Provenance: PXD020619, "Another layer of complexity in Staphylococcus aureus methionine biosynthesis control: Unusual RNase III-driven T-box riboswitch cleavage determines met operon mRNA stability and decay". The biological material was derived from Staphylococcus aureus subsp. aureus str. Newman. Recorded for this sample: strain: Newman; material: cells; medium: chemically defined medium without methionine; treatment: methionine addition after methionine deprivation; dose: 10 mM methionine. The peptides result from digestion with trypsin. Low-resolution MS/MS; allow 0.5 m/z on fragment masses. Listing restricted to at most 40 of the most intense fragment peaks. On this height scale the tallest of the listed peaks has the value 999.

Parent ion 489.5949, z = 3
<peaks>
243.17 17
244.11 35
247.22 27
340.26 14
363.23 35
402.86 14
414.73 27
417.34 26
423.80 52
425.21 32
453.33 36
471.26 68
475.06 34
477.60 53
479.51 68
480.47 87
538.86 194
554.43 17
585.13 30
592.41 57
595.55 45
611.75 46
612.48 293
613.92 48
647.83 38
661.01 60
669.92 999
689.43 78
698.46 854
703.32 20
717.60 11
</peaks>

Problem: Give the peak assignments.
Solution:
717.60	y_6
423.80	y_7++ +E
538.86	y_9++ +TE
669.92	y_11++ +DF
698.46	y_12++ +G
244.11	b_3 +AGD
612.48	y_10++ or b_11-H2O++

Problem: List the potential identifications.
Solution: AGDFTEEK[+8.0142]LELAK[+8.0142]
Probability correct: 0.99

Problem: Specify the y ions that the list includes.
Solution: y6, y7, y9, y11 and y12.

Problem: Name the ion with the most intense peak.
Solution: m/z 669.92 is identified as y_11++, representing the last 11 residues (DFTEEKLELAK), charge 2+.

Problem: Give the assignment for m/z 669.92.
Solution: m/z 669.92 is assigned as y_11++, that is, the last 11 residues (DFTEEKLELAK), charge 2+.

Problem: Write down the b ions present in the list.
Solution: b3.